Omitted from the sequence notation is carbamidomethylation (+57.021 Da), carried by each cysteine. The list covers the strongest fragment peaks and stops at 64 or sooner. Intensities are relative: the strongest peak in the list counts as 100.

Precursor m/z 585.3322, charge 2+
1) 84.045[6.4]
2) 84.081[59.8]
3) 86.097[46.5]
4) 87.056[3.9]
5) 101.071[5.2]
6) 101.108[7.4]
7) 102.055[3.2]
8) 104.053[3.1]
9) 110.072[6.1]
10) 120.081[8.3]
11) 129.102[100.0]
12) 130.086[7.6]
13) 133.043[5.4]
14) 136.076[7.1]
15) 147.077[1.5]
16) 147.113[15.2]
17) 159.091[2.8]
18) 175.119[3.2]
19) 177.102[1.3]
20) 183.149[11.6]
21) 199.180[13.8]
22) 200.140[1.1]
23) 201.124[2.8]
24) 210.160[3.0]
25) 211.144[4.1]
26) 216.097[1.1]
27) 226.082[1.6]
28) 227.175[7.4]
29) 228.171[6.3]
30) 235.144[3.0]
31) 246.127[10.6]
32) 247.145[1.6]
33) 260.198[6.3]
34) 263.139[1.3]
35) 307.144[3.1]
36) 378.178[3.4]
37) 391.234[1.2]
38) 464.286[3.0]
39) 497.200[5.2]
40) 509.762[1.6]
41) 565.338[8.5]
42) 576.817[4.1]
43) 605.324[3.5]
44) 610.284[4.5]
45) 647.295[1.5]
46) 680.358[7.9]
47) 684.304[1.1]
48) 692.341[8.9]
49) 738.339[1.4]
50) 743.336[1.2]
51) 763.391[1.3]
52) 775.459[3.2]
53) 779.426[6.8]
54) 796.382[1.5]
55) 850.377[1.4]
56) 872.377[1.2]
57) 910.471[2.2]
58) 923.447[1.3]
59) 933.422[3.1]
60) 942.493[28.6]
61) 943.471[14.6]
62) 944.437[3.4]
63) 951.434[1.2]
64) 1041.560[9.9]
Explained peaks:
y1	147.113
y2	260.198
y4	464.286
y5	565.338
y6	680.358
y7	779.426
y8	942.493
y9	1041.560
b2	228.171
b3	391.234
b5	605.324
b7	763.391
b8	910.471
y1-H2O	129.102
y1-NH3	130.086
b2-H2O	210.160
b2-NH3	211.144
a1	101.108
precursor-NH3^2	576.817
imm. K-NH3	84.081
imm. L/I	86.097
imm. F	120.081
imm. Y	136.076
Rank 1: KVYVDTGFLK
Probability correct: 0.99
Calculated monoisotopic mass: 1168.6492 Da
Precursor error: +0.5 ppm
Explained intensity: 68%
Cleavages seen: 9 of 9
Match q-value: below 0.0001
From protein: Acid phosphatase (NEMVEDRAFT_v1g239170, A7RLP2)
Organism: Nematostella vectensis
Measured neutral mass: 1168.650 Da

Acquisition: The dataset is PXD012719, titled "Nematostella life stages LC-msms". Biological source: Nematostella vectensis. The protease used was trypsin. Fragment spectra were generated by HCD and measured on Q Exactive.